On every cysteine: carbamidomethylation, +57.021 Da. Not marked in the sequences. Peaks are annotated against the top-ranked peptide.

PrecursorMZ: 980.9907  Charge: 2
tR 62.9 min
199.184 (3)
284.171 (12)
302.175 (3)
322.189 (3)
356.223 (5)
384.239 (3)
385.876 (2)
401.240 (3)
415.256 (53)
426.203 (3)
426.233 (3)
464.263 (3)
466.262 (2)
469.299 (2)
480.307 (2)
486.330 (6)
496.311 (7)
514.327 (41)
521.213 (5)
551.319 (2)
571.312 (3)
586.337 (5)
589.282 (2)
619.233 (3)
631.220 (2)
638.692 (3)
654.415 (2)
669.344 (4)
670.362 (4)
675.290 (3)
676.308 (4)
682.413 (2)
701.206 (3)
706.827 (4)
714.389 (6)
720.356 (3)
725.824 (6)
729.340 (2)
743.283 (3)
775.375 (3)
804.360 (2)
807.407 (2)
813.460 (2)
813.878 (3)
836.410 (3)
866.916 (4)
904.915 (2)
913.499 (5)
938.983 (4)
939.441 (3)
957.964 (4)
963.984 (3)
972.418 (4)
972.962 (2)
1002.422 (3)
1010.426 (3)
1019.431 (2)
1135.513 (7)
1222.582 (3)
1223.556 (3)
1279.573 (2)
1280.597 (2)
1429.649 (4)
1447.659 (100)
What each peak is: 322.19: y2 | 464.26: y4 | 836.41: y7 | 1135.51: y10 | 1279.57: y12 | 1447.66: y14 | 302.18: b3 | 415.26: b4 | 514.33: b5 | 682.41: b7 | 913.50: b10 | 1429.65: y14-H2O | 496.31: b5-H2O | 486.33: a5
Top candidate: STIIVPAGSSPDEGWAAFR, 99%
Formula: C88H133N23O28 | Monoisotopic mass: 1959.9690 Da | Precursor mass error: -1.1 ppm | Matched intensity: 59% | Bond coverage: 9 of 18 | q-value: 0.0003 | Precursor neutral mass: 1959.967 Da | Order taken from the database: S1-I3, P6-A7, G8-S9, P11-D12, E13-W15, F18-R19

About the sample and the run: Source organism: Arabidopsis thaliana. enzyme=trypsin. The measurements were made on timsTOF Pro 2.